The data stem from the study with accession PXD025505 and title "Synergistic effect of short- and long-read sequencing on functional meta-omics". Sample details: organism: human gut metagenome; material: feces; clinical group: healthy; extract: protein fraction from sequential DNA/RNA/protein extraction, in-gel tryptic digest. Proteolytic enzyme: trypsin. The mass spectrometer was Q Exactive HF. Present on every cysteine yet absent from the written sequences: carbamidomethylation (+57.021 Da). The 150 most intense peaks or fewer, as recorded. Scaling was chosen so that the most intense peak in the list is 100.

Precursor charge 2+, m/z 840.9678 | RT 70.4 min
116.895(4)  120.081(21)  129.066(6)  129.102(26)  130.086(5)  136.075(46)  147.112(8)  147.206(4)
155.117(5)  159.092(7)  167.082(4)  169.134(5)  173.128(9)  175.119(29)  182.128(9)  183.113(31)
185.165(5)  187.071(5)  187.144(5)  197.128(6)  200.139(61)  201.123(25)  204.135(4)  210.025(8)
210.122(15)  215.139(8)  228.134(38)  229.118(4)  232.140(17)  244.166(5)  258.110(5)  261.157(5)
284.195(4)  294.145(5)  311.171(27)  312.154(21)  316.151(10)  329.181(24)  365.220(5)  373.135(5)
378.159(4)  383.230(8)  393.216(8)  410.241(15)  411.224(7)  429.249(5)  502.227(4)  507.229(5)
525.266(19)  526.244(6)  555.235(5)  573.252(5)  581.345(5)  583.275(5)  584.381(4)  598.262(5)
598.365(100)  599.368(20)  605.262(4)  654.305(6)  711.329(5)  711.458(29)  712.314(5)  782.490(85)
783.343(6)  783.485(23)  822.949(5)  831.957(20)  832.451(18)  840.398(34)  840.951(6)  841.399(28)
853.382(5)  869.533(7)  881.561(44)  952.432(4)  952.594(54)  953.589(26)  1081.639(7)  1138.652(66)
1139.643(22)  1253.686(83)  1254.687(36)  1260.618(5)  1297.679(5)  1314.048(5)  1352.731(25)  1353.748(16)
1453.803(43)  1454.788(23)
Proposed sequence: QVTVDGEAVALPVAVGR
Conf.: 99%
Theoretical neutral mass: 1679.9206 Da | Precursor mass error: +0.2 ppm | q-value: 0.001 | Neutral mass: 1679.921 Da | Peptide ends: one end was not made by the enzyme
Ions assigned: 169.134 = internal PV-28, 173.128 = internal VT-28, 175.119 = y1, 183.113 = internal VT-18, 187.071 = internal GE, 197.128 = internal PV, 200.139 = a2, 201.123 = internal VT, 210.122 = b2-18, 228.134 = b2, 232.140 = y2, 258.110 = internal GEA, 284.195 = internal VAL, 311.171 = b3-18, 312.154 = b3-17, 316.151 = internal TVD, 329.181 = b3, 373.135 = internal DGEA, 383.230 = y8-17(2+), 410.241 = b4-18, 411.224 = b4-17, 525.266 = b5-18, 581.345 = y6-17, 583.275 = b6-17, 598.365 = y6, 599.368 = y6+i, 711.329 = b7-18, 711.458 = y7, 712.314 = b7-17, 782.490 = y8, 831.957 = parent-18(2+), 881.561 = y9, 952.594 = y10, 953.589 = y10+i, 1081.639 = y11, 1138.652 = y12, 1253.686 = y13, 1254.687 = y13+i, 1453.803 = y15